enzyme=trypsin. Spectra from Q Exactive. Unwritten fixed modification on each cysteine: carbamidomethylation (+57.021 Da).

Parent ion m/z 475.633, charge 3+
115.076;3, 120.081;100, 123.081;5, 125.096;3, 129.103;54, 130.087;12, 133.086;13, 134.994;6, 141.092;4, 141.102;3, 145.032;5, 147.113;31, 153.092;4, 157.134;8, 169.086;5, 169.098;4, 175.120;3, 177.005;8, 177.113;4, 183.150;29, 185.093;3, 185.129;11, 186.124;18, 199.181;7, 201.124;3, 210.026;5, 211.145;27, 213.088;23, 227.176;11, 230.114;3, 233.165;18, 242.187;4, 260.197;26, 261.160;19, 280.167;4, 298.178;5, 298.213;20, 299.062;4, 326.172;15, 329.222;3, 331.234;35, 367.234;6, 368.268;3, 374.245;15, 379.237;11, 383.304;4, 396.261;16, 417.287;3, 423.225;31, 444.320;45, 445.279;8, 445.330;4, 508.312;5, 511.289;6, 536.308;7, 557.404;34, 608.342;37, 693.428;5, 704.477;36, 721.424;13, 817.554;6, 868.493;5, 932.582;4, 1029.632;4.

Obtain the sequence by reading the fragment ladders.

Neutral precursor mass: 1423.877 Da, from m/z 475.633 at charge 3+.

Here is the y series, read from the C-terminus and starting from water plus a proton (19.018):
y1 147.113: +128.095 = K
y2 260.197: +113.084 = L/I
y3 331.234: +71.037 = A
y4 444.320: +113.086 = L/I
y5 557.404: +113.084 = L/I
y6 704.477: +147.073 = F
y7 817.554: +113.077 = L/I
y8 932.582: +115.028 = D
y9 1029.632: +97.050 = P
Subtracting the last y ion from MH+: 395.25 = a gap (residues unknown)

With a proton (1.007) as the starting point, the b ladder from the N-terminus reads:
b2 186.124: +185.117 = a gap that could be G + K
b4 396.261: +210.137 = a gap that could be L/I + P
b6 608.342: +212.081 = a gap that could be D + P
b7 721.424: +113.082 = L/I
b8 868.493: +147.069 = F

These steps get as far as [185.117 Da][210.137 Da]PDLFLLALK, leaving the gaps open. Read L as L or I.

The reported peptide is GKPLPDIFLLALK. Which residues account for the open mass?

Gap 185.117 -> GK (185.116)
Gap 210.137 -> PL (210.137)
Calculated mass 1423.880 Da; observed 1423.877 Da.

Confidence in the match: 99%
Peak annotations:
ion	m/z
y1	147.113
y2	260.197
y3	331.234
y4	444.320
y5	557.404
y6	704.477
y7	817.554
y8	932.582
y9	1029.632
b2	186.124
b4	396.261
b6	608.342
b7	721.424
b8	868.493
y1-H2O	129.103
y1-NH3	130.087
y2-H2O	242.187
b2-NH3	169.098
b3-H2O++	133.086
b4-NH3	379.237
a4	368.268
a7	693.428
internal-LA-CO	157.134
internal-PL-CO	183.150
internal-PD-CO	185.093
internal-LA	185.129
internal-LL-CO	199.181
internal-PL	211.145
internal-PD	213.088
internal-LL	227.176
internal-IF-CO	233.165
internal-IF	261.160
internal-LLA	298.213
internal-LPD	326.172
internal-IFL	374.245
internal-PLPD	423.225
internal-FLLA	445.279
internal-PLPDI	536.308
immonium F	120.081